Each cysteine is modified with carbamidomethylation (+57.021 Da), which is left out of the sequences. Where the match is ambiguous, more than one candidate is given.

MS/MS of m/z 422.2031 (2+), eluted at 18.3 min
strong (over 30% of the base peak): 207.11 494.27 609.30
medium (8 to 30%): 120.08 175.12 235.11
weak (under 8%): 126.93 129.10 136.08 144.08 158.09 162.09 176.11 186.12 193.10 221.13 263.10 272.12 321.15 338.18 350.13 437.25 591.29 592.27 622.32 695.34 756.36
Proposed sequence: SFDGVYR (confidence 0.99)
Modifications: none; Elemental formula: C38H54N10O12; Calculated mass: 842.3923 Da; Share of listed intensity explained: 92%; Backbone bonds with an ion: 6 of 6; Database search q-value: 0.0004; Precursor neutral mass: 842.392 Da; Order taken from the database: none
Assignments: 120.08: Imm-F, 136.08: Imm-Y, 158.09: y1-NH3, 175.12: y1, 207.11: a2, 235.11: b2, 263.10: int FD, 272.12: int DGV, 321.15: y2-NH3, 338.18: y2, 350.13: b3, 437.25: y3, 494.27: y4, 591.29: y5-H2O, 592.27: y5-NH3, 609.30: y5, 756.36: y6

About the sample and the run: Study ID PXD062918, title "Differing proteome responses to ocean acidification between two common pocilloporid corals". Sample species: Stylophora pistillata. The sample: material: whole body tissue; treatment: seawater pCO2 ~940 ppm; time: 62 days; medium: seawater at 28 C; method: Q Exactive HF, label-free. Proteins were subjected to digestion with trypsin. Fragmented by HCD.